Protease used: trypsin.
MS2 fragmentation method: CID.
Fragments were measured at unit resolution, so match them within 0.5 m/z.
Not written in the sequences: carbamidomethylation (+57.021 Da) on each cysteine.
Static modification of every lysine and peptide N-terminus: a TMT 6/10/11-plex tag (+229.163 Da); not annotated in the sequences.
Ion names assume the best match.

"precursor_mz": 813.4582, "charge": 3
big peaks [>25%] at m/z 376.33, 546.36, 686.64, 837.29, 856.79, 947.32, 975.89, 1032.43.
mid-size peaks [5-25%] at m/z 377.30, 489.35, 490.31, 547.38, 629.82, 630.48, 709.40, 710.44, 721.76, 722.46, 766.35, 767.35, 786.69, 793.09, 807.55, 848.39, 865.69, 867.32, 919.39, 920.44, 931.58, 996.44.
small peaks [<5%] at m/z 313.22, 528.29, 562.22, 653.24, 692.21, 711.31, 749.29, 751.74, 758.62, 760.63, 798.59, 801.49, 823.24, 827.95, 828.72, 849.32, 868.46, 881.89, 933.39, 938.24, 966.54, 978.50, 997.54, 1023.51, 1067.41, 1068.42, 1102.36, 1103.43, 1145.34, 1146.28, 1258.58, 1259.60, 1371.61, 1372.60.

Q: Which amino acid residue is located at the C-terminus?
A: K, that is, lysine.

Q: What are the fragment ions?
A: 376.33: y1+ +K | 489.35: y2+ +L | 546.36: y3+ +G | 709.40: y4+ +Y | 766.35: y5+ +G | 867.32: y6+ +T | 996.44: y7+ +E | 760.63: y12++ | 848.39: b6+ | 919.39: b7+ +A | 1258.58: b10+ +PEI | 629.82: b10++ | 1371.61: b11+ +I | 686.64: b11++ | 721.76: b12++ +A | 786.69: b13++ +E | 837.29: b14++ +T | 865.69: b15++ +G | 947.32: b16++ +Y | 975.89: b17++ +G | 1032.43: b18++ +L | 528.29: y3-H2O+ | 978.50: y7-H2O+ | 827.95: b14-H2O++ | 856.79: b15-H2O++ | 966.54: b17-H2O++ | 807.55: p-H2O+++ | 377.30: y1+ iso1 | 490.31: y2+ iso1 | 547.38: y3+ iso1 | 710.44: y4+ iso1 | 767.35: y5+ iso1 | 849.32: b6+ iso1 | 868.46: y6+ iso1 | 920.44: b7+ iso1 | 997.54: y7+ iso1 | 1259.60: b10+ iso1 | 1372.60: b11+ iso1

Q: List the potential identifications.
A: GTPTYVAPEIIAETGYGLK
Estimated confidence: 99%

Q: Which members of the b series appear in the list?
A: b6, b7, b10, b11, b12, b13, b14, b15, b16, b17 and b18.

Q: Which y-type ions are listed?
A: y1, y2, y3, y4, y5, y6, y7 and y12.

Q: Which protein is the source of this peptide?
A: Serine/threonine-protein kinase DCLK1 (Dclk1, Q9JLM8), residues 565 to 583; it is shared, with other genes numbering 1.